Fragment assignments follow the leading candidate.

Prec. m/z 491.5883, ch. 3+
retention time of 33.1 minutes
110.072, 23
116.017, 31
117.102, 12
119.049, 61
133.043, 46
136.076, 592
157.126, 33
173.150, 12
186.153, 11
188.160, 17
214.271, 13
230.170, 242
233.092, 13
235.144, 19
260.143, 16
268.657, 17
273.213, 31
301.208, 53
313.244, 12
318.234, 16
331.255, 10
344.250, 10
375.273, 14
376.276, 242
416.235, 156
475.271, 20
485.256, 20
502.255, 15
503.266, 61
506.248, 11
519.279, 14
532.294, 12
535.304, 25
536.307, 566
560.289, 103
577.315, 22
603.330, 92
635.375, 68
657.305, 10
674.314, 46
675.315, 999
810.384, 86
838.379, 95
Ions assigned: {"imm. C(cam)": 133.043, "imm. Y": 136.076, "intact tag": 230.170, "y2-NH3²⁺": 260.143, "y2²⁺": 268.657, "a1": 273.213, "b1": 301.208, "y1": 376.276, "b2": 416.235, "a3": 475.271, "b3-H2O": 485.256, "b3": 503.266, "y2-NH3": 519.279, "a4": 532.294, "y2": 536.307, "b4": 560.289, "y3": 635.375, "b5-H2O": 657.305, "b5": 675.315, "a6": 810.384, "b6": 838.379}
Peptide matches:
1. (tmt)-ADSGDYVC(cam)K(tmt) (99%)
PTMs: a TMT 6/10/11-plex tag on the N-terminus, carbamidomethylation on C8 and a TMT 6/10/11-plex tag on K9 | Molecular formula: C57[13C]8H103N13[15N]2O21S | Error: +3.3 ppm | Matched intensity: 87% | Protein match: Titin (Ttn, A2ASS6) | Location: 9299-9307 | Observed mass: 1471.743 Da | Order taken from the database: none

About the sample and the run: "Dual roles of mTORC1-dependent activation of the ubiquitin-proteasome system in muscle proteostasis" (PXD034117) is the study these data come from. The sample is from Mus musculus. Sample details: material: skeletal muscle. Proteins were cut into peptides with trypsin. Instrument: Q Exactive HF.